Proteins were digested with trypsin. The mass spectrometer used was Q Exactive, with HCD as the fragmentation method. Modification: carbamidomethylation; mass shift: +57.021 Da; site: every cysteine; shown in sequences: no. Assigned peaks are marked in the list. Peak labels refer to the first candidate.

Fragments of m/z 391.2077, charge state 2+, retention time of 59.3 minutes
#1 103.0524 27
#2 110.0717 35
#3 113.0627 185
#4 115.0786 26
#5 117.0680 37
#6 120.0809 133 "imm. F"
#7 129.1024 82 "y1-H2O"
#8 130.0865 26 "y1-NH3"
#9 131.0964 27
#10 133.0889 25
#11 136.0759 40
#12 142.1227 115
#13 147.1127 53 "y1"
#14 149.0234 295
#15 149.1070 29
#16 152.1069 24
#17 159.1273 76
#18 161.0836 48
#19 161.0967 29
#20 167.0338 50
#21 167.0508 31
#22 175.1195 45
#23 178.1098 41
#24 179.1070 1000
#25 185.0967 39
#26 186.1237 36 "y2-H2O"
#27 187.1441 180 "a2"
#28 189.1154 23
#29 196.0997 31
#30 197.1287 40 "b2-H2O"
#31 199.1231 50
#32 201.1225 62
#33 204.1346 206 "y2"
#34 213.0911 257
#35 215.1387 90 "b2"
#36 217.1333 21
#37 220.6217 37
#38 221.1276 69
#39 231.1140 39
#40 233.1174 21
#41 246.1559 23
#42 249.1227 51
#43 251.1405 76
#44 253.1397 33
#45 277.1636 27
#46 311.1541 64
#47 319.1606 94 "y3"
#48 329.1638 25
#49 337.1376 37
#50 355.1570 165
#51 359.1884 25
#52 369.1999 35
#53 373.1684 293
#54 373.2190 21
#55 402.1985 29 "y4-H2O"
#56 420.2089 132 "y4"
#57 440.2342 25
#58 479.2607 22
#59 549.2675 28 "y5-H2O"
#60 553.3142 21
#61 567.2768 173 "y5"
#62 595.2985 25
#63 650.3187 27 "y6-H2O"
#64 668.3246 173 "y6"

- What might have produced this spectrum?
  ITFTDGK [very high, 99%]